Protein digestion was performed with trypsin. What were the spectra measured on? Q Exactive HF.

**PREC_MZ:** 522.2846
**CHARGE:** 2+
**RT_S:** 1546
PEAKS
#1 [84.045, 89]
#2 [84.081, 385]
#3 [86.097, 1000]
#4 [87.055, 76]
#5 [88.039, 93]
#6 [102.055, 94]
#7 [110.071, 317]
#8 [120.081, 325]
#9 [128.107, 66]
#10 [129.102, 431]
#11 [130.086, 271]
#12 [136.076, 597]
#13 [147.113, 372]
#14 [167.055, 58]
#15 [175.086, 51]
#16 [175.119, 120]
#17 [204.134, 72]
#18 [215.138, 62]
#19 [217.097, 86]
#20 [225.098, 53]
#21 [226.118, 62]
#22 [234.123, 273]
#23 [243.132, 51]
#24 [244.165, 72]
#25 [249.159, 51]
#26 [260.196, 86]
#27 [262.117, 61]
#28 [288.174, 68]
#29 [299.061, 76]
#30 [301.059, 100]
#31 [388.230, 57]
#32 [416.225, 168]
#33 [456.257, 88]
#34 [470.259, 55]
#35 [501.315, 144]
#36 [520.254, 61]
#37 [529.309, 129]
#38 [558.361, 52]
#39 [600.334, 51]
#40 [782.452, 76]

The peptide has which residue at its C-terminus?
Residue: lysine (K).

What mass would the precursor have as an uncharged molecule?
A neutral mass of 1042.555 Da follows from (m/z − 1.00728) × 2.

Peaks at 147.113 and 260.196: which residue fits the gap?
The gap comes to 113.083. The residue that fits is leucine or isoleucine (L/I), residue mass 113.084.

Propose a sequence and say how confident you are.
NFSHNLALK (confidence 0.99)

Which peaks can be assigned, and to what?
{"Imm-K-17": 84.081, "Imm-L/I": 86.097, "a1": 87.055, "Imm-H": 110.071, "Imm-F": 120.081, "y1-18": 129.102, "y1-17": 130.086, "y1": 147.113, "SH internal": 225.098, "a2": 234.123, "y2": 260.196, "b2": 262.117, "y8-18^2": 456.257, "y5": 558.361, "y7": 782.452}